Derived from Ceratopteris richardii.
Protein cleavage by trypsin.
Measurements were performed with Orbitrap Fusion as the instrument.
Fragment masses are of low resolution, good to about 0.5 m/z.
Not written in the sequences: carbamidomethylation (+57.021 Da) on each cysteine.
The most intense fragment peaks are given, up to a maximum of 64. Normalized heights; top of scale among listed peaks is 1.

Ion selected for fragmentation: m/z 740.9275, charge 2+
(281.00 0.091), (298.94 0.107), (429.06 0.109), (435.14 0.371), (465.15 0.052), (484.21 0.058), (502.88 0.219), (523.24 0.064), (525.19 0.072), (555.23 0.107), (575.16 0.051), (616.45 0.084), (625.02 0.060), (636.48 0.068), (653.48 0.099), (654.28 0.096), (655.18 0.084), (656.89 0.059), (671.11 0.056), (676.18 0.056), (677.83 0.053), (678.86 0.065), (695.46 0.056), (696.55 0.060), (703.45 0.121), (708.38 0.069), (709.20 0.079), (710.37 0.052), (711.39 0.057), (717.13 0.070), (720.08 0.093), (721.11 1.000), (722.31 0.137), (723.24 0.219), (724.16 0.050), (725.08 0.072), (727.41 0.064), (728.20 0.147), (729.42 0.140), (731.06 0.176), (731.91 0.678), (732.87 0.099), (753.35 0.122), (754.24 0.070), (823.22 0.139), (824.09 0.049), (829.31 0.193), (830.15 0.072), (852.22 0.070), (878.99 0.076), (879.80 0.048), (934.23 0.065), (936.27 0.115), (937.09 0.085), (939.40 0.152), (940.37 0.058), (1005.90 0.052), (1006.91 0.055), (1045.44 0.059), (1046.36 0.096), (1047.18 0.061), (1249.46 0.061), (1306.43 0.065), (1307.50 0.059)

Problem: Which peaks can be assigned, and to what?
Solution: y4 = 484.21 | y5 = 555.23 | y6 = 654.28 | y7 = 753.35 | y9 = 939.40 | b4 = 429.06 | b7 = 728.20 | b5-NH3 = 525.19 | precursor-H2O++ = 731.91 | y7 M+1 = 754.24 | y9 M+1 = 940.37

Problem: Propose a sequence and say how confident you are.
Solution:
* QEGNLSVVVAPVLR (prob. 99%)

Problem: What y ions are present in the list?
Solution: y4, y5, y6, y7 and y9.

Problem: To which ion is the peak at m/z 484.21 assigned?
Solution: Identity of m/z 484.21: y4 - the last 4 residues (PVLR), charge 1+.

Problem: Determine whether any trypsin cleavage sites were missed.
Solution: No missed sites.

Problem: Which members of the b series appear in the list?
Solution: b4 and b7.